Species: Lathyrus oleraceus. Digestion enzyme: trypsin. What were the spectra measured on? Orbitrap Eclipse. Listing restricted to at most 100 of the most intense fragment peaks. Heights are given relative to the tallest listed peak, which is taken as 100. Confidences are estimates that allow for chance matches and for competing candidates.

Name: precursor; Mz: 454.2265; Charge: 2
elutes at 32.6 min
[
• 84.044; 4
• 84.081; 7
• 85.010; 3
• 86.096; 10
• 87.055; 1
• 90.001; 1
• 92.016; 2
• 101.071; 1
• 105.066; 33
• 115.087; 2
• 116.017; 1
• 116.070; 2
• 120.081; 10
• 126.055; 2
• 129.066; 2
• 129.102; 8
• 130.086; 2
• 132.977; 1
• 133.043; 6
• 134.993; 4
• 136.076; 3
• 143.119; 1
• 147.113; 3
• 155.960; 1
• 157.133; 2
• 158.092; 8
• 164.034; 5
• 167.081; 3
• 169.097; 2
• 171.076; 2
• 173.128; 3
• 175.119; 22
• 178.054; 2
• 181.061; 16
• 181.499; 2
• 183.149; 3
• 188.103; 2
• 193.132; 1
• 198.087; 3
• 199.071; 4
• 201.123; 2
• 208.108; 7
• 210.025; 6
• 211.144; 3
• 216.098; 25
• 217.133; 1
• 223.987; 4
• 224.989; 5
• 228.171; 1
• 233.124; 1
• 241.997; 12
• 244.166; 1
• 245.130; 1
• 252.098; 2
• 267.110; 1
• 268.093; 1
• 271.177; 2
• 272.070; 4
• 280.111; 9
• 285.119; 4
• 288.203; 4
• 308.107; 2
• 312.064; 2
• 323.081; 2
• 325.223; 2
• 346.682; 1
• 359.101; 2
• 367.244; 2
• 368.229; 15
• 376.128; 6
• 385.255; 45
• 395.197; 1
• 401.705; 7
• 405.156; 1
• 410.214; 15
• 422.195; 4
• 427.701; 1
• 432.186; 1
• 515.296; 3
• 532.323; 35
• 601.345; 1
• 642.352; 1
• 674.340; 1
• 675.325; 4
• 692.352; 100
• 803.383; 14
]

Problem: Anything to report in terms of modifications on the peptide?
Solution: Yes, as follows: carbamidomethylation on C3.

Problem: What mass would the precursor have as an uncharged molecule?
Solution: (m/z − 1.00728) × 2 = 906.438 Da.

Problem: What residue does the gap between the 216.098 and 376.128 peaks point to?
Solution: Gap: 160.030 | Match: cysteine (C) with carbamidomethylation | Residue mass: 160.031

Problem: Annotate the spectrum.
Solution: y5 at 692.352; y3 at 385.255; y4 at 532.323; b2 at 216.098; y1 at 175.119; y3-NH3 at 368.229; y6-NH3 at 803.383; immonium F at 120.081; immonium L/I at 86.096; int(C(cam)F-CO) at 280.111; y1-NH3 at 158.092; immonium C(cam) at 133.043; b3 at 376.128; immonium Q-NH3 at 84.044; b2-NH3 at 199.071; y2 at 288.203; y5-NH3 at 675.325; int(PL-CO) at 183.149; int(PL) at 211.144; y4-NH3 at 515.296; b2-H2O at 198.087; int(C(cam)F) at 308.107; b3-NH3 at 359.101; y2-NH3 at 271.177; a2 at 188.103; y3-H2O at 367.244; int(FP) at 245.130; int(FP-CO) at 217.133; immonium Q at 101.071; int(C(cam)FP) at 405.156; y5(2+) at 346.682

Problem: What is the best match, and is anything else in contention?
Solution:
1. SQC(cam)FPLR 99%

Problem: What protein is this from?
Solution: SET domain-containing protein (KIW84_053072, A0A9D4WTY8, Pisum sativum), residues 356 to 362.